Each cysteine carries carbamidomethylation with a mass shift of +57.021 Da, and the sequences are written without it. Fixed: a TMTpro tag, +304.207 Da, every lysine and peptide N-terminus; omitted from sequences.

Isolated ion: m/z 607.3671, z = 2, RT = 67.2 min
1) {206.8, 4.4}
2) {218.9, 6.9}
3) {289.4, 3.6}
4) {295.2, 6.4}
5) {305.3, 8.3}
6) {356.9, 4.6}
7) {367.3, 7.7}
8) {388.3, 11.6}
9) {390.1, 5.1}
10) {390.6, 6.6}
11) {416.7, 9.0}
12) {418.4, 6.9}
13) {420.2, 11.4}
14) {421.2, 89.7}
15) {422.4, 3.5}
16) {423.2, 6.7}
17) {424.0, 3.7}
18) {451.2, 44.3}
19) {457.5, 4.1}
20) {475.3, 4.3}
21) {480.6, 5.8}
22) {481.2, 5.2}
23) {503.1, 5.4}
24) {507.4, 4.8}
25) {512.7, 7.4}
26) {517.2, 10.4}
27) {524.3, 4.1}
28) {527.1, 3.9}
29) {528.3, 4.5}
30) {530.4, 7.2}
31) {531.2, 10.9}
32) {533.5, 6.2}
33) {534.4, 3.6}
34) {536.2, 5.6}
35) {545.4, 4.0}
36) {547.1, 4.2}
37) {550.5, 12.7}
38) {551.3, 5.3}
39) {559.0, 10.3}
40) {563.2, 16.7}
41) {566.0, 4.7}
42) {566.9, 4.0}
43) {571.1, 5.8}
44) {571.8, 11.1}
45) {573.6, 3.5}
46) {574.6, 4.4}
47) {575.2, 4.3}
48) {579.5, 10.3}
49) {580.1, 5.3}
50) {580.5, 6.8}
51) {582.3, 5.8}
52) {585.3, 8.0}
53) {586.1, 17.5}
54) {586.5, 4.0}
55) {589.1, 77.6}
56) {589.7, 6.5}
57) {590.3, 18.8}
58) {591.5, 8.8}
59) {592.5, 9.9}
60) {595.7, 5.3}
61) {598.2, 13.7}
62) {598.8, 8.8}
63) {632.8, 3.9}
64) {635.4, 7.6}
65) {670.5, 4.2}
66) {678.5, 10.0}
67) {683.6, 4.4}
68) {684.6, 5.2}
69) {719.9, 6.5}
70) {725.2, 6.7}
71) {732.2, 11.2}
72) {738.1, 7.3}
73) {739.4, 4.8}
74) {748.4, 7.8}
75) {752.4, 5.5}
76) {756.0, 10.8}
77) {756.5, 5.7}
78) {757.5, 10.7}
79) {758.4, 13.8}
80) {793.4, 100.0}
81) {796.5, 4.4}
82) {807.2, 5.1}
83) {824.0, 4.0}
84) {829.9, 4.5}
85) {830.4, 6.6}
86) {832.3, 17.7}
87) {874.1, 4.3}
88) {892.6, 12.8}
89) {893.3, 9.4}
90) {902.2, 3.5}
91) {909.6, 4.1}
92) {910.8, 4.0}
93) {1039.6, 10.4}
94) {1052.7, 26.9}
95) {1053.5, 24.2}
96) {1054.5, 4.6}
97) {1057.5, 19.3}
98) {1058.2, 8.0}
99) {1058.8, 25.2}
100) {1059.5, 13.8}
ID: LLFDVFR
Confidence in the match: good, 95%
Mods: only the fixed ones | Matched intensity: 25% | Backbone bonds with an ion: 6 of 6 | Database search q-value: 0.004 | Source protein: Long-chain fatty acid transport protein 6 (Slc27a6, E9Q9W4) | Organism: Mus musculus | Neutral mass: 1212.720 Da
Fragment matches:
- 793.4: b4+
- 421.2: y3+
- 598.2: prec-H2O++
- 892.6: b5+
- 531.2: b2+
- 1039.6: b6+
- 678.5: b3+
- 418.4: b1+
- 536.2: y4+
- 796.5: y6+

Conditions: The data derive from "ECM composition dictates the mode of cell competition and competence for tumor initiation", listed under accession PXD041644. Derived from Mus musculus. For digestion, trypsin was used. MS/MS on Orbitrap Fusion Lumos, fragmentation by CID. Expect fragment mass errors of up to 0.5 m/z.